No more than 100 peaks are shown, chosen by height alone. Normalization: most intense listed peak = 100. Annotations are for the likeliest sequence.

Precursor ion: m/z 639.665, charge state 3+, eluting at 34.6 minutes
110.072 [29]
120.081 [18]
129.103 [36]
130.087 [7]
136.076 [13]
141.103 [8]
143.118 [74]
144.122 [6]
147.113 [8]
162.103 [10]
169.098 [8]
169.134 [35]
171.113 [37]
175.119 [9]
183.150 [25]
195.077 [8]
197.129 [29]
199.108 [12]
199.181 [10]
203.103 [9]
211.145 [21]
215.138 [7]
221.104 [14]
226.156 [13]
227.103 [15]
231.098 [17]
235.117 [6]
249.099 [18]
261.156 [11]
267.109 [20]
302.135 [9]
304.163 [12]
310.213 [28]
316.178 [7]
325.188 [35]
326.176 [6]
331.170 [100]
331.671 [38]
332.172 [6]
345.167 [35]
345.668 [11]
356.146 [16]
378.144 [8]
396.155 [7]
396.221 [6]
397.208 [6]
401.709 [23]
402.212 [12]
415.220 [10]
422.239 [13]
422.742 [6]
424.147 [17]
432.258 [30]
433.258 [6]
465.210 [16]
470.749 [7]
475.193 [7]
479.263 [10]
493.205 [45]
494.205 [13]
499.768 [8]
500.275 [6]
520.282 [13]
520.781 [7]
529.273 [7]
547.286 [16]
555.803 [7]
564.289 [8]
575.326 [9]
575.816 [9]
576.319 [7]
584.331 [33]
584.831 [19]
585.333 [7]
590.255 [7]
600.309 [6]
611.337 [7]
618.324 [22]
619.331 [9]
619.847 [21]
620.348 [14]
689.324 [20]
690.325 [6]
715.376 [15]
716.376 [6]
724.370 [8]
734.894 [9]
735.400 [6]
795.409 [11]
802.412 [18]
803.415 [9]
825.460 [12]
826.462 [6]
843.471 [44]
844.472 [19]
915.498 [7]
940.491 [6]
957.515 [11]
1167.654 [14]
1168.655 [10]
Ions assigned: 175.119 [y1]; 304.163 [y2]; 590.255 [b5]; 802.412 [b7]; 915.498 [b8]; 1167.654 [b11-NH3]; 803.415 [b7 iso1]; 1168.655 [b11-NH3 iso1]
Putative peptide: QWTSSLVLGVITC(+57.02)APER
Probability: 0.55
Lower-ranked matches: KESQLQEADLQVDKER picked at isotope +1 (0.20)
Different peptides fit this precursor.
Measured neutral mass: 1915.973 Da

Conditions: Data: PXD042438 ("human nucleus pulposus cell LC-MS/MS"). Sampled organism(s): Homo sapiens. Conditions of this sample: material: nucleus pulposus cells; extract: co-immunoprecipitate, SDS-PAGE in-gel digest. Enzymatic digestion was performed using trypsin. Run on Q Exactive, fragmented with HCD.